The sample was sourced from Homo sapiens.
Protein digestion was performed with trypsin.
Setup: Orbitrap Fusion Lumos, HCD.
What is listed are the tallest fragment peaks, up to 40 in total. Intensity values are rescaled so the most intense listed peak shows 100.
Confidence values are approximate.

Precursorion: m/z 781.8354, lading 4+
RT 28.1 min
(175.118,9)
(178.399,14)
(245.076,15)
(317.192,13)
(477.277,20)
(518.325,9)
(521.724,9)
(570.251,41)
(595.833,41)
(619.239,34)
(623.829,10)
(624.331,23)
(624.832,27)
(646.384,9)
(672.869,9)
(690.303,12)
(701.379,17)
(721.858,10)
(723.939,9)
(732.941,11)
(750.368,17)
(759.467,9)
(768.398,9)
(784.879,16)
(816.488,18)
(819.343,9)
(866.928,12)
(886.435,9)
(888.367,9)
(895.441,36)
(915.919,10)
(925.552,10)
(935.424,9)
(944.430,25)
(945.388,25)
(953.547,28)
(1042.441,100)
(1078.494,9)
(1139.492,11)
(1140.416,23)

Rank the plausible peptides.
(+304.21)-AAAAGLGHPAS(+79.97)PGGSEDGPPGS(+79.97)EEEDAAR (prob. 0.99)

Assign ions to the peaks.
y10-H3PO4 at 1042.44 | b11-H3PO4++ at 595.83 | y11-H3PO4++ at 570.25 | b18-H3PO4++ at 895.44 | y11++ at 619.24 | b8 at 953.55 | b18++ at 944.43 | y9-H3PO4 at 945.39 | y10 at 1140.42 | b8++ at 477.28 | b7 at 816.49 | b14-H3PO4++ at 701.38 | b14++ at 750.37 | b15-H2O++ at 784.88 | ED internal at 245.08 | y3 at 317.19 | y6 at 690.30 | b17-H3PO4++ at 866.93 | y11-H3PO4 at 1139.49 | b13++ at 721.86 | a8 at 925.55 | b17++ at 915.92 | y10-H3PO4++ at 521.72 | y8-H3PO4 at 888.37 | b3 at 518.33 | b5 at 646.38 | b6 at 759.47 | y7 at 819.34 | b13-H3PO4++ at 672.87 | y1 at 175.12 | b18-H2O++ at 935.42